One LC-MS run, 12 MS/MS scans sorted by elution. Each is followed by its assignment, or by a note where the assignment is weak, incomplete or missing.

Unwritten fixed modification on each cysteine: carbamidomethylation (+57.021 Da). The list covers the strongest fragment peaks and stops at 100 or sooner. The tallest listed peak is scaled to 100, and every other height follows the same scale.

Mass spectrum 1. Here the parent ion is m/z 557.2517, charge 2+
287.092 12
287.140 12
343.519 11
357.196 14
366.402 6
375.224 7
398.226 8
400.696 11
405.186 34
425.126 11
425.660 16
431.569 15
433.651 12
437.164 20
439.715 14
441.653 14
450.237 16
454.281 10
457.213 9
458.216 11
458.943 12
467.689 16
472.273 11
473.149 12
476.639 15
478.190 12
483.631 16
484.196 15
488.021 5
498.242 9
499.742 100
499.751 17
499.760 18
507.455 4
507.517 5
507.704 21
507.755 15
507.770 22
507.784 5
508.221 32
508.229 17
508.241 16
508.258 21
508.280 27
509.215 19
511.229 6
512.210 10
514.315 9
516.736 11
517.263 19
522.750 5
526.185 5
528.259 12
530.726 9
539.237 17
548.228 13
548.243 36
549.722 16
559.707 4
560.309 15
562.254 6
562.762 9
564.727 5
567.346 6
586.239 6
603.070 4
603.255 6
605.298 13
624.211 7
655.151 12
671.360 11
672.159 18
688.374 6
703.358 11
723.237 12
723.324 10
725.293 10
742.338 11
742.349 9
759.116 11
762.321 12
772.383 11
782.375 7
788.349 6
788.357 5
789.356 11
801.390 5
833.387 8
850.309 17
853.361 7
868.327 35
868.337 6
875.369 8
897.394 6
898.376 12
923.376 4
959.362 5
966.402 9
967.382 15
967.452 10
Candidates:
#1 SRS(+79.97)GSSPEVK (confidence 55%)
#2 S(+79.97)RSGSSPEVK (confidence 20%)
#3 SRSGSS(+79.97)PEVK (confidence 15%)
#4 SRSGS(+79.97)SPEVK (confidence 10%)
Protein match: Serine/arginine repetitive matrix protein 2 (SRRM2, Q9UQ35)
Taxon: Homo sapiens
Observed mass: 1112.489 Da
Peak assignments, taking the likeliest candidate:
- 375.224: y3+
- 425.660: b8-H2O++
- 457.213: b5-H3PO4+
- 472.273: y4+
- 484.196: b9++
- 508.258: parent-H3PO4++
- 548.243: parent-H2O++
- 624.211: b6-H2O+
- 703.358: y7+
- 772.383: y8-H3PO4+
- 850.309: b8-H2O+
- 967.382: b9+

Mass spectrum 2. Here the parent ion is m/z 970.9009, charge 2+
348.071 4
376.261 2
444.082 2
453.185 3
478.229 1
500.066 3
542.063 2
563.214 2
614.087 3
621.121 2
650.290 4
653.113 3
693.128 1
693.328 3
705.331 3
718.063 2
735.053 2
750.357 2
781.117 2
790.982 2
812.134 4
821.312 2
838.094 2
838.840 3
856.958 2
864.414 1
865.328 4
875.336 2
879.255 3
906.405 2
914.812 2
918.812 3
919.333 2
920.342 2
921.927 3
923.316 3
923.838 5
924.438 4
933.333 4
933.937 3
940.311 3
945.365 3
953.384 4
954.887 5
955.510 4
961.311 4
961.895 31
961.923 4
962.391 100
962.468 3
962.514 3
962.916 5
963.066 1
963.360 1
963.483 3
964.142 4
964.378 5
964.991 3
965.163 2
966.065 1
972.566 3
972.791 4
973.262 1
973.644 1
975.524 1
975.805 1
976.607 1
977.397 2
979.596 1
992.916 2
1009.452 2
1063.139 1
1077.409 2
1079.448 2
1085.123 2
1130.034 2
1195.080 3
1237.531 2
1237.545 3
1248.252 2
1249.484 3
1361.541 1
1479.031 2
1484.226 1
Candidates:
#1 QHGEQLGGGGSGGGGYNNS(+79.97)K (confidence 55%)
#2 QHGEQLGGGGSGGGGY(+79.97)NNSK (confidence 20%)
#3 QHGEQLGGGGS(+79.97)GGGGYNNSK (confidence 10%)
Protein match: Pumilio homolog 1 (PUM1, Q14671)
Taxon: Homo sapiens
Observed mass: 1939.787 Da
Peak assignments, taking the likeliest candidate:
- 563.214: b5-NH3+
- 693.328: b6+
- 750.357: b7+
- 921.927: parent-H3PO4++
- 933.333: y9+
- 961.895: parent-H2O++
- 962.391: parent-NH3++
- 1077.409: y11+
- 1361.541: y15+

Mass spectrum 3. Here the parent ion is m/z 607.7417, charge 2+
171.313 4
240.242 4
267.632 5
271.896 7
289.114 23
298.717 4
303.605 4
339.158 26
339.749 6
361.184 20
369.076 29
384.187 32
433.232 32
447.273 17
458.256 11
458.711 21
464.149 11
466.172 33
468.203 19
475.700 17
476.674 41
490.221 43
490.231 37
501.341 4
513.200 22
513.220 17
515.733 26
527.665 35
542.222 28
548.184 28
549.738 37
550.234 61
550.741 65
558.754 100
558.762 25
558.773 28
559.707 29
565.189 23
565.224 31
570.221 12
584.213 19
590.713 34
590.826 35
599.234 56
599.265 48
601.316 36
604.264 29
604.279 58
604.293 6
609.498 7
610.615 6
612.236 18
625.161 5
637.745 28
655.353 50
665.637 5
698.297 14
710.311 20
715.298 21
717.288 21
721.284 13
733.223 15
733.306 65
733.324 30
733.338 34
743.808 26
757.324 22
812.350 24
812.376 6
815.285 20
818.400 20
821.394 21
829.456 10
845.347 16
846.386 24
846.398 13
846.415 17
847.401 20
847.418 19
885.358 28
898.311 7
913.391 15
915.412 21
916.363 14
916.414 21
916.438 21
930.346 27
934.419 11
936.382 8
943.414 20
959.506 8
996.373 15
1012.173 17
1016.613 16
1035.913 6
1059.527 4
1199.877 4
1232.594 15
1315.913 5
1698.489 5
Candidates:
#1 S(+79.97)NSLENEEGR (confidence 70%)
#2 SNS(+79.97)LENEEGR (confidence 30%)
Protein match: Trafficking protein particle complex subunit 8 (TRAPPC8, Q9Y2L5)
Taxon: Homo sapiens
Observed mass: 1213.469 Da
Peak assignments, taking the likeliest candidate:
- 361.184: y3+
- 369.076: b3+
- 384.187: b4-H3PO4+
- 458.711: y8-NH3++
- 464.149: b4-H2O+
- 490.221: y4+
- 513.220: b5-H3PO4+
- 515.733: y9-NH3++
- 558.754: parent-H3PO4++
- 599.234: parent-NH3++
- 604.264: y5+
- 715.298: y6-H2O+
- 733.306: y6+
- 846.398: y7+
- 885.358: b8-H3PO4+
- 915.412: y8-H2O+
- 916.414: y8-NH3+

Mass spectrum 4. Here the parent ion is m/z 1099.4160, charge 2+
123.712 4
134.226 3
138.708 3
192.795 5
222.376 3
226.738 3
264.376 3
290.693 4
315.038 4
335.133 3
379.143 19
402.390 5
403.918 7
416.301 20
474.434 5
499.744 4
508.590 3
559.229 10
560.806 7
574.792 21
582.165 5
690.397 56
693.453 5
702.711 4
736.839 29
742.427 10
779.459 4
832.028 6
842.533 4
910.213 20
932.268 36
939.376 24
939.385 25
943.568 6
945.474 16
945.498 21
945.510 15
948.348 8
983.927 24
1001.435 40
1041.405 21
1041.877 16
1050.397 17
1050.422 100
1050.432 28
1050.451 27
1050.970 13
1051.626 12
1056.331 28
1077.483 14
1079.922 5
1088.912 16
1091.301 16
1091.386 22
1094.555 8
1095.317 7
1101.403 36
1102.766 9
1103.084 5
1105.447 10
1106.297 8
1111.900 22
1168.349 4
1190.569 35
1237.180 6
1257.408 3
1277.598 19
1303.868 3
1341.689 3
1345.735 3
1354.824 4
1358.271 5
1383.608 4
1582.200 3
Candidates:
#1 DS(+79.97)NELS(+79.97)DSAGEEDSADLKR (confidence 55%)
#2 another sequence or form (confidence 45%)
Observed mass: 2196.817 Da
Peak assignments:
- 416.301: y3+
- 1050.422: parent-H3PO4++
- 1190.569: y11+
- 1277.598: y12+

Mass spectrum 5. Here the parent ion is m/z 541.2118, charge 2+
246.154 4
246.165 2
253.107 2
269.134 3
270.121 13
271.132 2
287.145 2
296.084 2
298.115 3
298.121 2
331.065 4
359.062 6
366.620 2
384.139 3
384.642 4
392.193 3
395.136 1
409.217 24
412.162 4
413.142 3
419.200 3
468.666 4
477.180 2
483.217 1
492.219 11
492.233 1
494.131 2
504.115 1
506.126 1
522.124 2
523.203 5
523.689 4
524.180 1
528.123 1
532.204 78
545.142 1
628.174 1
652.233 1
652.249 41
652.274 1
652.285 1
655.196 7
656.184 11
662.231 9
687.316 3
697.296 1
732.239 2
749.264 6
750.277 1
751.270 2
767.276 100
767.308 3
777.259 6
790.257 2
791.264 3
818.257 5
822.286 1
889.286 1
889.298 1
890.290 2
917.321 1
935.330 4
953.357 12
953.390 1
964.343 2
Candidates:
#1 QWDY(+79.97)YAR (confidence 99%)
Calculated mass: 1080.4066 Da
Mass error: +2.3 ppm
Cleavages seen: 5 of 6
Protein match: Pre-mRNA 3'-end-processing factor FIP1 (FIP1L1, Q6UN15)
Taxon: Homo sapiens
Observed mass: 1080.409 Da
Peak assignments:
- 246.154: y2+
- 287.145: a2+
- 298.121: b2-NH3+
- 359.062: DY(+79.97) internal
- 384.139: y5++
- 392.193: y3-NH3+
- 409.217: y3+
- 412.162: b3-H2O+
- 413.142: b3-NH3+
- 468.666: y6-NH3++
- 477.180: y6++
- 492.219: parent-H3PO4++
- 522.124: DY(+79.97)Y internal
- 532.204: parent-H2O++
- 545.142: WDY(+79.97) internal
- 652.249: y4+
- 655.196: b4-H2O+
- 656.184: b4-NH3+
- 749.264: y5-H2O+
- 767.276: y5+
- 818.257: b5-H2O+
- 889.286: b6-H2O+
- 890.290: b6-NH3+
- 935.330: y6-H2O+
- 953.357: y6+

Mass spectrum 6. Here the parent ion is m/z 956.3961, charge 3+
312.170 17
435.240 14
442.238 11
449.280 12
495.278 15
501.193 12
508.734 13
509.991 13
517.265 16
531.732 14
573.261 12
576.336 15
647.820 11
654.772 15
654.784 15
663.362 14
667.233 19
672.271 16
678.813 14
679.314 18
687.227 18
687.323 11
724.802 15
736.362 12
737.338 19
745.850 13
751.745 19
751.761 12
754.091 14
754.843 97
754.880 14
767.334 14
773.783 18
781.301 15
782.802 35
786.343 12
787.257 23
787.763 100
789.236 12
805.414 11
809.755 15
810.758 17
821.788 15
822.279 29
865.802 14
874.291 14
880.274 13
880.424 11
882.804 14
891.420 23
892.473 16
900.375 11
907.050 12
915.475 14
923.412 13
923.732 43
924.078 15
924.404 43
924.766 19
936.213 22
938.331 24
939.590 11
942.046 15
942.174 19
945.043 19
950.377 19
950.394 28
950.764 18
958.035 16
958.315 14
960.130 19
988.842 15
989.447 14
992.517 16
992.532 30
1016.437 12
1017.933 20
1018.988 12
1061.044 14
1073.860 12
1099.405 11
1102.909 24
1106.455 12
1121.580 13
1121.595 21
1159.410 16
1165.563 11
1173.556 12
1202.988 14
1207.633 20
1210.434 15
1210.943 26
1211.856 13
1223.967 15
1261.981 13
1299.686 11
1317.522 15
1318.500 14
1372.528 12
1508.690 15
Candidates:
#1 GLRDS(+79.97)HS(+79.97)SEEDEASSQTDLSQTISK (confidence 35%)
#2 GLRDS(+79.97)HSS(+79.97)EEDEASSQTDLSQTISK (confidence 30%)
#3 GLRDSHS(+79.97)S(+79.97)EEDEASSQTDLSQTISK (confidence 25%)
Protein match: Torsin-1A-interacting protein 1 (TOR1AIP1, Q5JTV8)
Taxon: Homo sapiens
Observed mass: 2866.166 Da
Peak assignments, taking the likeliest candidate:
- 442.238: b4+
- 576.336: y5+
- 647.820: y12++
- 663.362: y6+
- 687.227: b11++
- 751.745: b12++
- 787.257: b13++
- 821.788: b14-H2O++
- 822.279: b14-NH3++
- 874.291: b15++
- 923.732: parent-H3PO4+++
- 938.331: b16++
- 950.394: parent-H2O+++
- 988.842: b17++
- 992.532: y9+
- 1102.909: b19++
- 1207.633: y11+
- 1210.434: b21++
- 1210.943: b21++ iso1
- 1261.981: y22-H2O++
- 1317.522: b23++

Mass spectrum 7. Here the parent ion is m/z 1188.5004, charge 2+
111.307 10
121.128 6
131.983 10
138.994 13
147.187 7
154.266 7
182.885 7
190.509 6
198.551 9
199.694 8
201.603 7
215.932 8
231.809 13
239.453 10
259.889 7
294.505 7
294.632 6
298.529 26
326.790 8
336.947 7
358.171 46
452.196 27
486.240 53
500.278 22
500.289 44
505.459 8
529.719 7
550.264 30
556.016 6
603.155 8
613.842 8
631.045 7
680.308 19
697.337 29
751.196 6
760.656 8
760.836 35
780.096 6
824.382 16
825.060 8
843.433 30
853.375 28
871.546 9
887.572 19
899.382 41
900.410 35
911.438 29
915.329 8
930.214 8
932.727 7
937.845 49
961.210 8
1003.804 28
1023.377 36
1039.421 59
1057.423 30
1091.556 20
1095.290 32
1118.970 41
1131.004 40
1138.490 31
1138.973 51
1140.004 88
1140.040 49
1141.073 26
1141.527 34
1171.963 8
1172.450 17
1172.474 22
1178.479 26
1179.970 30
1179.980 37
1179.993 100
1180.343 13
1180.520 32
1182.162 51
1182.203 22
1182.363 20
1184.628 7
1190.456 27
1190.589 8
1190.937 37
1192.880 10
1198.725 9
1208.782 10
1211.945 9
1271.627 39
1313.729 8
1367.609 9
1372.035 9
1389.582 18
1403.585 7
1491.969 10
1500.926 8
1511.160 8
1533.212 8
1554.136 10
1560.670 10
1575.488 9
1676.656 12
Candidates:
#1 QQTQQVQS(+79.97)PVDSATMS(+79.97)PVER (confidence 70%)
#2 QQTQQVQSPVDS(+79.97)ATMS(+79.97)PVER (confidence 15%)
#3 another sequence or form (confidence 15%)
Protein match: Ras GTPase-activating protein nGAP (RASAL2, Q9UJF2)
Taxon: Homo sapiens
Observed mass: 2374.986 Da
Peak assignments, taking the likeliest candidate:
- 358.171: b3+
- 486.240: b4+
- 500.278: y4+
- 824.382: b7-NH3+
- 899.382: y7+
- 1039.421: y9-H2O+
- 1057.423: y9+
- 1172.474: y10+
- 1179.993: parent-NH3++
- 1389.582: b12-NH3+
- 1560.670: b14-H2O+

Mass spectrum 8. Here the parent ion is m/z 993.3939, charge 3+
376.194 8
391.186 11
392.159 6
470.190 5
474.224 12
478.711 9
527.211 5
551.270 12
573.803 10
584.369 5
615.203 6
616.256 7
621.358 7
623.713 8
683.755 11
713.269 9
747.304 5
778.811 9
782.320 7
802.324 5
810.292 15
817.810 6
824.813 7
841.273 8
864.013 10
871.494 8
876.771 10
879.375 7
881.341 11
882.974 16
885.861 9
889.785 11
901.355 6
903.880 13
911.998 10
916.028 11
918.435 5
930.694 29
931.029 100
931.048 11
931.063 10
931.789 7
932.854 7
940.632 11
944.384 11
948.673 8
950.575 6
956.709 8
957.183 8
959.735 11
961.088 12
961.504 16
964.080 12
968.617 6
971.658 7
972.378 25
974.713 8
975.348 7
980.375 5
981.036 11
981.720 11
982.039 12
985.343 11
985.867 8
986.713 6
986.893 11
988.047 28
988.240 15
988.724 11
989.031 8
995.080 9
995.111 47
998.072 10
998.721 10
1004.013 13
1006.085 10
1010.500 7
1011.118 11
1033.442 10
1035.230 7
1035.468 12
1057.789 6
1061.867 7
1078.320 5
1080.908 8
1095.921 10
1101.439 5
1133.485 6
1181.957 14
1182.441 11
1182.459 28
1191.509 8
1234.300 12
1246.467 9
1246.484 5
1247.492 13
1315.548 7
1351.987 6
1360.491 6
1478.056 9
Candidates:
#1 TSPSDGAMANYESTEVMGDGES(+79.97)AHDSPR (confidence 20%)
#2 TSPSDGAMANY(+79.97)ESTEVMGDGESAHDSPR (confidence 20%)
#3 TSPSDGAMANYESTEVMGDGESAHDS(+79.97)PR (confidence 15%)
#4 another sequence or form (confidence 45%)
Observed mass: 2977.160 Da
Peak assignments, taking the likeliest candidate:
- 470.190: b5-H2O+
- 474.224: y4+
- 527.211: b6-H2O+
- 616.256: b7+
- 747.304: b8+
- 930.694: y26+++
- 1080.908: y19++
- 1181.957: y21++
- 1182.459: y21++ iso1

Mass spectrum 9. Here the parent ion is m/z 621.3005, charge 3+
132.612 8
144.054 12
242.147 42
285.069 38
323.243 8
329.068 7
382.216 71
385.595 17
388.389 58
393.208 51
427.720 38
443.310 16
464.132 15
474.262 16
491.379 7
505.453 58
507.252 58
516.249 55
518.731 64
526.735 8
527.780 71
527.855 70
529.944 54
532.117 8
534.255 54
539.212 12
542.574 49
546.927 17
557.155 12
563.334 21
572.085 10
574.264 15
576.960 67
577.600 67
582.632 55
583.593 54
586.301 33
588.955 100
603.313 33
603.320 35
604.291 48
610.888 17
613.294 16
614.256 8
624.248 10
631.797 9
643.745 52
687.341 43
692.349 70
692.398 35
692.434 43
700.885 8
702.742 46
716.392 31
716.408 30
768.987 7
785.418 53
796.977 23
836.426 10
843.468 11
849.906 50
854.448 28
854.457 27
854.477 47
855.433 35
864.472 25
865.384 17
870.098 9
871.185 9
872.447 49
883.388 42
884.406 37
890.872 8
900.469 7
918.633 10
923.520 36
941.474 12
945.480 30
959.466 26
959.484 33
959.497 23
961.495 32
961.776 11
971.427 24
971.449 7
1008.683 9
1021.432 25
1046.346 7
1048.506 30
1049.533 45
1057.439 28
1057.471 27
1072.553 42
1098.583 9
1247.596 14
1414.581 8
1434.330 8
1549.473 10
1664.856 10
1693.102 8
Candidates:
#1 LHNQQALSSS(+79.97)IEEGLR (confidence 90%)
Calculated mass: 1860.8731 Da
Mass error: +3.5 ppm
Cleavages seen: 6 of 15
Protein match: E3 ubiquitin-protein ligase RING1 (RING1, Q06587)
Taxon: Homo sapiens
Observed mass: 1860.880 Da
Peak assignments:
- 393.208: y7-H3PO4++
- 474.262: y4+
- 603.313: y5+
- 604.291: b5-NH3+
- 692.349: b6+
- 716.392: y6+
- 785.418: y7-H3PO4+
- 865.384: y7-H2O+
- 872.447: y8-H3PO4+
- 883.388: y7+
- 959.484: y9-H3PO4+
- 961.495: b9-H2O+
- 1048.506: b10-H3PO4+
- 1057.471: y9+
- 1072.553: y10-H3PO4+

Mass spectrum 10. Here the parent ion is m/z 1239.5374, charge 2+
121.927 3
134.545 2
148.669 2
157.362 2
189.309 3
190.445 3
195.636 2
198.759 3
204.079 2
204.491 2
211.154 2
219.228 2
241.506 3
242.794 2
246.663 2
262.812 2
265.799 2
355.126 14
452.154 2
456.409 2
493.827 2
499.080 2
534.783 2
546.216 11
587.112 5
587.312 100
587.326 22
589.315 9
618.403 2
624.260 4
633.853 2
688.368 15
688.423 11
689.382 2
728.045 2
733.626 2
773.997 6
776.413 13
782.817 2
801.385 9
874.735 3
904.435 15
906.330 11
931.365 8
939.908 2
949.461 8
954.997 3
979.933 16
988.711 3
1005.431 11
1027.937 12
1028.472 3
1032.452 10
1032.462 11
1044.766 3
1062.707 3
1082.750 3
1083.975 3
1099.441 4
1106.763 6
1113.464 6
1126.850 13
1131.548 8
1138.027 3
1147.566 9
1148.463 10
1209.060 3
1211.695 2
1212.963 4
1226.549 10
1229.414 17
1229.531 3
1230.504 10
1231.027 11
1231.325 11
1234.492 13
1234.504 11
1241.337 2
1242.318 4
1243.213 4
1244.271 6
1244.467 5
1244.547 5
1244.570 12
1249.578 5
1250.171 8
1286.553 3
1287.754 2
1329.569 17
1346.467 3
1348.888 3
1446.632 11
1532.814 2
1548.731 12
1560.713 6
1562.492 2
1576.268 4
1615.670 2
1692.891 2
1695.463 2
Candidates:
#1 NSVDEQEETVISY(+79.97)ESTPEVSR (confidence 70%)
#2 NSVDEQEETVIS(+79.97)YESTPEVSR (confidence 20%)
Protein match: Pleckstrin homology domain-containing family A member 5 (PLEKHA5, Q9HAU0)
Taxon: Homo sapiens
Observed mass: 2477.060 Da
Peak assignments, taking the likeliest candidate:
- 587.312: y5+
- 688.368: y6+
- 904.435: y8+
- 931.365: b8+
- 1113.464: b10-H2O+
- 1226.549: b11-H2O+
- 1230.504: parent-H2O++
- 1231.027: parent-NH3++
- 1234.504: y10+
- 1244.570: b11+
- 1329.569: y11-H2O+
- 1446.632: y12+

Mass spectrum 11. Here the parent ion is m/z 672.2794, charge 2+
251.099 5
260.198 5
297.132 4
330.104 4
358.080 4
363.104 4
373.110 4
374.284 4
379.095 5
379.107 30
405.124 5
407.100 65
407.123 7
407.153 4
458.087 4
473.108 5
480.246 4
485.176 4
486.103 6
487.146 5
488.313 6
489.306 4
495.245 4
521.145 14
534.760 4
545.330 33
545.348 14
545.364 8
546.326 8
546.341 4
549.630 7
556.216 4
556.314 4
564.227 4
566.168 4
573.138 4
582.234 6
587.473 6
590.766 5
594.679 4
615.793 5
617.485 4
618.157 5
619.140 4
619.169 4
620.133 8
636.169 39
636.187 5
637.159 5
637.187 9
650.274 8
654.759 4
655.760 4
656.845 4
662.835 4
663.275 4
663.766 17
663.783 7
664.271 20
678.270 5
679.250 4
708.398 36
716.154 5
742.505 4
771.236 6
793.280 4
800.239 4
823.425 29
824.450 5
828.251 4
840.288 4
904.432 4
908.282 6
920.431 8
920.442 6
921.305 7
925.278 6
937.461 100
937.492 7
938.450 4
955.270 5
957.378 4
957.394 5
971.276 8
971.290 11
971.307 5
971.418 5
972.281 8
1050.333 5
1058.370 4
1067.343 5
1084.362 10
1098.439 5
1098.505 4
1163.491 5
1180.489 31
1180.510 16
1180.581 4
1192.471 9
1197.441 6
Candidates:
#1 YY(+79.97)NDYGDIIK (confidence 60%)
#2 Y(+79.97)YNDYGDIIK (confidence 40%)
Observed mass: 1342.544 Da
Peak assignments, taking the likeliest candidate:
- 260.198: y2+
- 358.080: Y(+79.97)N internal
- 379.107: a2+
- 407.100: b2+
- 473.108: Y(+79.97)ND internal
- 488.313: y4+
- 521.145: b3+
- 545.330: y5+
- 582.234: y9-NH3++
- 618.157: b4-H2O+
- 619.140: b4-NH3+
- 636.169: b4+
- 663.275: parent-H2O++
- 663.766: parent-NH3++
- 664.271: parent-NH3++ iso1
- 708.398: y6+
- 823.425: y7+
- 920.431: y8-NH3+
- 937.461: y8+
- 971.276: b7+
- 1067.343: b8-NH3+
- 1084.362: b8+
- 1180.489: y9+
- 1197.441: b9+

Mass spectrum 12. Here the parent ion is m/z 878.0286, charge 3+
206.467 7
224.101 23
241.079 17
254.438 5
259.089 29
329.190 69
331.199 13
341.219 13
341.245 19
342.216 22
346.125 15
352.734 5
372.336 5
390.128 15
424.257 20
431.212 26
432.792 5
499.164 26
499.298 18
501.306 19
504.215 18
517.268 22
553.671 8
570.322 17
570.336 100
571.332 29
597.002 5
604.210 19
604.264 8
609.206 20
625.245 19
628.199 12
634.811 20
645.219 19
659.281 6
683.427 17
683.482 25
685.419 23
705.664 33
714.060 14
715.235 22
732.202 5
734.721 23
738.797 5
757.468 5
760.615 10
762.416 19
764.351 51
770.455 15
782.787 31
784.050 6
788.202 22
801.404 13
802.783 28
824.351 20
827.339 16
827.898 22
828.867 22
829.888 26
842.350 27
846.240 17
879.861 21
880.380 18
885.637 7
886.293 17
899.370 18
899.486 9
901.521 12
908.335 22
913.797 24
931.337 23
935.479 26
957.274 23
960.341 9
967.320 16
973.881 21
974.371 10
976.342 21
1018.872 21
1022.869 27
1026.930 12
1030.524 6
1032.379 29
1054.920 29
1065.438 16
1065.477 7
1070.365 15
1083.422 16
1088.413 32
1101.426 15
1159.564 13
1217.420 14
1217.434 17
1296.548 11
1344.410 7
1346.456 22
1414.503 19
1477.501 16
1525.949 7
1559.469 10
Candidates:
#1 IMEETS(+79.97)GMEEEEEEESIAAVPGR (confidence 85%)
#2 IMEET(+79.97)SGMEEEEEEESIAAVPGR (confidence 5%)
Calculated mass: 2631.0605 Da
Mass error: +1.3 ppm
Cleavages seen: 10 of 22
Protein match: Bromodomain adjacent to zinc finger domain protein 2A (BAZ2A, Q9UIF9)
Taxon: Homo sapiens
Observed mass: 2631.064 Da
Peak assignments, taking the likeliest candidate:
- 329.190: y3+
- 342.216: y7++
- 346.125: EES internal
- 499.298: y5+
- 570.336: y6+
- 604.264: b5+
- 634.811: y12-H2O++
- 683.427: y7+
- 764.351: y14-NH3++
- 770.455: y8+
- 828.867: y15-NH3++
- 899.486: y9+
- 1065.438: y19++
- 1070.365: b9-H2O+
- 1217.420: b10+
- 1346.456: b11+

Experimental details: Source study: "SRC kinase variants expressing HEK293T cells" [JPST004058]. Sample: Homo sapiens. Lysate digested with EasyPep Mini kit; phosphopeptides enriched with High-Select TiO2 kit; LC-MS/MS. The digesting enzyme was trypsin.